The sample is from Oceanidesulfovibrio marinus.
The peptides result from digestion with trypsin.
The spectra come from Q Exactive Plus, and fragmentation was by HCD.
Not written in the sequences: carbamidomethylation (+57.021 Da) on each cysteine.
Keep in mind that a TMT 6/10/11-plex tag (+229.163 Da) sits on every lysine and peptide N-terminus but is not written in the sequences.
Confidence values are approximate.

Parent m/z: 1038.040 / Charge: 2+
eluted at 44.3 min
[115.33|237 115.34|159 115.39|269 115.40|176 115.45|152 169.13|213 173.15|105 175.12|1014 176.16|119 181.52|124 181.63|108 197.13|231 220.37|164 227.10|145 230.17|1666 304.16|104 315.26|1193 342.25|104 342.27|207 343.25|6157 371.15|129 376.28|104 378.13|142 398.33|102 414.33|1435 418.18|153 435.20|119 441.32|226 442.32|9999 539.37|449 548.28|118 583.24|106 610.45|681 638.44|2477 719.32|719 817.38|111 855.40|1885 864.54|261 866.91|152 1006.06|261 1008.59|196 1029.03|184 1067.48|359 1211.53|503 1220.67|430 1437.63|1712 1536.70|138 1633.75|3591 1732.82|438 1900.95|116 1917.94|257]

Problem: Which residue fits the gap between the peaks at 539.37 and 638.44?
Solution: Gap: 99.07 | Match: valine (V) | Residue mass: 99.07

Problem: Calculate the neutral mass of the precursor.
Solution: Subtract 1.00728 from the m/z and multiply the result by 2: 2074.065 Da.

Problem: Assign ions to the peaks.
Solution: 175.12 is y1+ +R; 304.16 is y2+ +E; 435.20 is y3+ +M; 548.28 is y4+ +I; 855.40 is y7+ +SGY; 1067.48 is y9+ +PD; 1211.53 is y11+ +GS; 1437.63 is y13+ +PE; 719.32 is y13++; 1536.70 is y14+ +V; 1633.75 is y15+ +P; 817.38 is y15++; 1732.82 is y16+ +V; 866.91 is y16++; 343.25 is b1+ +L; 442.32 is b2+ +V; 539.37 is b3+ +P; 638.44 is b4+ +V; 864.54 is b6+ +PE; 1008.59 is b8+ +GS; 1220.67 is b10+ +PD; 1900.95 is b16+; 418.18 is y3-NH3+; 315.26 is a1+; 414.33 is a2+; 610.45 is a4+; 1029.03 is prec-H2O++; 169.13 is internal VP-CO; 197.13 is internal VP; 227.10 is internal PE; 371.15 is internal PEGS; 583.24 is internal PEGSPD; 230.17 is whole tag

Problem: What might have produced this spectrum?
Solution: LVPVPEGSPDSGYIMER
Conf.: 99%

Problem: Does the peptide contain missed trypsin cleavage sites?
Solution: No missed sites.

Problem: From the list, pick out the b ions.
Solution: b1, b2, b3, b4, b6, b8, b10 and b16.

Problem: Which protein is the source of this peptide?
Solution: DNA-binding response regulator (DQK91_18170, A0A6P1ZCJ0), residues 128 to 144.

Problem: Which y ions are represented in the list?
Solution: y1, y2, y3, y4, y7, y9, y11, y13, y14, y15 and y16.